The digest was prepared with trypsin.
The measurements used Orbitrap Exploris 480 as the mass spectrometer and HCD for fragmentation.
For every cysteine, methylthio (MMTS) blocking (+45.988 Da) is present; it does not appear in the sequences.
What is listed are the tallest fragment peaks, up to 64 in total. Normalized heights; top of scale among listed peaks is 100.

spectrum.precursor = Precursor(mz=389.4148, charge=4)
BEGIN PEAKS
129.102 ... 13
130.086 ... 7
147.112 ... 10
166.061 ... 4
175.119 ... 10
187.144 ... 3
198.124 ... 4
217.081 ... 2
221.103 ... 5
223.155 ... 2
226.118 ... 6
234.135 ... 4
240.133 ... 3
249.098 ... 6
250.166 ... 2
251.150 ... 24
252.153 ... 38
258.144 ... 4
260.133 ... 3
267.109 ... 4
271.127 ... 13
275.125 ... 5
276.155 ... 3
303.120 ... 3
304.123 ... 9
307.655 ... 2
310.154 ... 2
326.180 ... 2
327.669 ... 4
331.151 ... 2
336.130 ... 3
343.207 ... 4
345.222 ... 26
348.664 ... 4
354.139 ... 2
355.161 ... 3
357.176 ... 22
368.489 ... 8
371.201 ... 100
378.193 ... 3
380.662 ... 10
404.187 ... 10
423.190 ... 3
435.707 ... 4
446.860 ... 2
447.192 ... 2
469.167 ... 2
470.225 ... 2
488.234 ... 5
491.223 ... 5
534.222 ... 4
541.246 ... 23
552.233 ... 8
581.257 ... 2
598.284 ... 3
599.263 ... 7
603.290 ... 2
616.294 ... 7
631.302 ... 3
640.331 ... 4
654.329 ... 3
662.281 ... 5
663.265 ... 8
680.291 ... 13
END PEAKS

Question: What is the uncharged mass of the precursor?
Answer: 1553.630 Da, the result of (m/z minus 1.00728) times 4.

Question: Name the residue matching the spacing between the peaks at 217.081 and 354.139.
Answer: Delta = 137.058; match: histidine (H) (residue mass 137.059).

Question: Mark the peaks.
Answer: y1 +R 175.119; y3 +ND 404.187; y4 +H 541.246; y4 2+ 271.127; y5 +I 654.329; y5 2+ 327.669; y6 2+ +T 378.193; y7 2+ +D 435.707; y11 3+ 446.860; b2 +SE 217.081; b3 +H 354.139; y8-H2O 2+ 491.223; b3-H2O 336.130; y11 3+ isotope 447.192

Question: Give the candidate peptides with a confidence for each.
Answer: SEHSDEDTIHNDR [0.99]

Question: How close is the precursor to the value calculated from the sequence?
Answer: Theoretical m/z = 389.4158, thus error = -2.7 ppm.

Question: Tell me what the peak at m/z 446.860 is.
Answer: Identity of m/z 446.860: y11 3+ - the last 11 residues (HSDEDTIHNDR), charge 3+.